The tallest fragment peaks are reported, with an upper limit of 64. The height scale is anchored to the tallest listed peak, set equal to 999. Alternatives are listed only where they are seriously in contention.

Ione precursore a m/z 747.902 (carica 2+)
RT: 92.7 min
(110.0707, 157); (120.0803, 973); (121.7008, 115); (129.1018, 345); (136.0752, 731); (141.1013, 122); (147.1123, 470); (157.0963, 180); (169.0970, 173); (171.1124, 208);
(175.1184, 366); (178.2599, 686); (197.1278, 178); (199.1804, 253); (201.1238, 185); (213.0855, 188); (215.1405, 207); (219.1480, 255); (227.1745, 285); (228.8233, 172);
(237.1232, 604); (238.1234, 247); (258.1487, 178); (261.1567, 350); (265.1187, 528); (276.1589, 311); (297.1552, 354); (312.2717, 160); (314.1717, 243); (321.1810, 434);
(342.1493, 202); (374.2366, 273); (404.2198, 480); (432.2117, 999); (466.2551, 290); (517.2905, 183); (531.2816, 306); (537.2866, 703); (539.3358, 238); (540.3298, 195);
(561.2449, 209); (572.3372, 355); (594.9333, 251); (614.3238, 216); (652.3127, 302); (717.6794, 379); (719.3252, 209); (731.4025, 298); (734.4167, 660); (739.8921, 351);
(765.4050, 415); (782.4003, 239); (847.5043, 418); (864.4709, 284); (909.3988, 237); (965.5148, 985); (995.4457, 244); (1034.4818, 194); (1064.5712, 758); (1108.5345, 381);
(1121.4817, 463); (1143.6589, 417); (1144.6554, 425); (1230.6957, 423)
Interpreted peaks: 120.0803 imm(F), 129.1018 y1-H2O, 136.0752 imm(Y), 147.1123 y1, 237.1232 a2, 261.1567 y2, 265.1187 b2, 297.1552 PAQ internal, 374.2366 y3, 572.3372 y11^2+, 734.4167 y7, 847.5043 y8, 1143.6589 y11, 1144.6554 y11 13C, 1230.6957 y12
Peptide: TYSPAQIGGFVLNK
Match probability: 99%
Mods: none
Explained intensity: 32%
Cleavages seen: 7 of 13
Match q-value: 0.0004
Order taken from the database: T1-Y2, P4-Q6, G8-V11

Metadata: Yeast (Saccharomyces cerevisiae) strains expressing HA-tagged Tom40 or a Tom40-18 variant were compared with a pdr5-deletion strain carrying the empty p426-ADH vector, four replicates each. The design likely probes proteins associated with the mitochondrial outer membrane translocase Tom40. Sample conditions: organism: Saccharomyces cerevisiae. For digestion, trypsin was used. The fragmentation method was HCD.